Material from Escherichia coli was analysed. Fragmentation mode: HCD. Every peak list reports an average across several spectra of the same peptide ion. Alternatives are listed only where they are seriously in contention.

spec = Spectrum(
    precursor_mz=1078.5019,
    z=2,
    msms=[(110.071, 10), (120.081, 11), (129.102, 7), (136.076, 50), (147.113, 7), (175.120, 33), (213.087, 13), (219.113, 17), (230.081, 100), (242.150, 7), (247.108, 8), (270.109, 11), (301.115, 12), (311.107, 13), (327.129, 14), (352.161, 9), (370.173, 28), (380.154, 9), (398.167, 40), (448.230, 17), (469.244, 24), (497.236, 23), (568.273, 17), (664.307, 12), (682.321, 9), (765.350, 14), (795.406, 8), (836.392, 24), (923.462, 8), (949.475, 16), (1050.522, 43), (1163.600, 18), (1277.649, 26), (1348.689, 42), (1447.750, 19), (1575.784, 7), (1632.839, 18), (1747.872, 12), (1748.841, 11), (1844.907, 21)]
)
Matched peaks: y1 +R 175.120; y3 +SW 448.230; y5 +SE 664.307; y6 +T 765.350; y7 +A 836.392; y8 +L 949.475; y9 +T 1050.522; y10 +I 1163.600; y17 1748.841; y18^2 +P 923.462; b2 +YM(ox) 311.107; b2-64 247.108; internal N(deam)GG 230.081; internal AVA 242.150; internal PN(deam)G 270.109; internal N(deam)GGA 301.115; internal PN(deam)GG 327.129; internal PN(deam)GGA 398.167; internal PN(deam)GGAV 497.236; immonium Y 136.076
Proposed peptide: YM(ox)PN(deam)GGAVAN(deam)ITLATSESWR [firm, 99%]
Mods: oxidation on M2, deamidation on N4 and deamidation on N10
Calculated monoisotopic mass: 2154.9892 Da